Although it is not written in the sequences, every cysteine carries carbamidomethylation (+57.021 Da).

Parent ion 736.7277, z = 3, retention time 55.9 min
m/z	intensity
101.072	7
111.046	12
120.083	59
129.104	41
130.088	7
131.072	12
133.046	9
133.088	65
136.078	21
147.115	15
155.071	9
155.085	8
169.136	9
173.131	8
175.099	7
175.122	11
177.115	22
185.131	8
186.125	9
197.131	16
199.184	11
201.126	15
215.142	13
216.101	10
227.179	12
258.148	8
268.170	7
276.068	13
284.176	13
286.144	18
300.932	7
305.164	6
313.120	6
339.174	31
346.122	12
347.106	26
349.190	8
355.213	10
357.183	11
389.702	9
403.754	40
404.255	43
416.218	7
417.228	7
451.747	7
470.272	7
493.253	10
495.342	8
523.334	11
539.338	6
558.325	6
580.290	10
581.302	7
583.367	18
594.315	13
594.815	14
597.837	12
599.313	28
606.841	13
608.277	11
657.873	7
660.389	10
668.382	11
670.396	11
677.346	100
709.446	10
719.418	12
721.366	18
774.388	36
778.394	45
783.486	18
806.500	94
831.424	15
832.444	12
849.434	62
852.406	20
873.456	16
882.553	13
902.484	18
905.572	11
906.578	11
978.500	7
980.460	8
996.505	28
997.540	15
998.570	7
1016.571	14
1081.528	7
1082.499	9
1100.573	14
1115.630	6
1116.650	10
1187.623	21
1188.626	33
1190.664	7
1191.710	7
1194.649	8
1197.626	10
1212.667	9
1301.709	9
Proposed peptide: KNNLISIVDNTFATPYNQR, confident, 99%
Error: +12.6 ppm; Explained intensity: 32%; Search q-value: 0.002; Measured neutral mass: 2207.161 Da; Order not fixed by the main ion series: K1-L4, D9-T11, N17-Q18
Annotated peaks: 677.35 -> y5, 849.43 -> y7, 120.08 -> immonium F, 778.39 -> y6, 339.17 -> y5++, 996.51 -> y8, 136.08 -> immonium Y, 583.37 -> b5, 783.49 -> b7, 831.42 -> y7-H2O, 606.84 -> b11++, 882.55 -> b8, 597.84 -> b11-H2O++, 670.40 -> b6, 175.12 -> y1, 580.29 -> y4, 1212.67 -> b11, 389.70 -> y6++, 1194.65 -> b11-H2O, 470.27 -> b4, 416.22 -> y7-H2O++, 101.07 -> immonium Q, 978.50 -> y8-H2O, 417.23 -> y3

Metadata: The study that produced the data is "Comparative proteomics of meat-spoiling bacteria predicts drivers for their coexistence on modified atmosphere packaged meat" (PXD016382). Experimental condition: material: bacterial cells; medium: meat simulation medium; time: exponential growth phase. Protease: trypsin. Fragmentation was carried out by HCD, with Q Exactive HF-X as the instrument.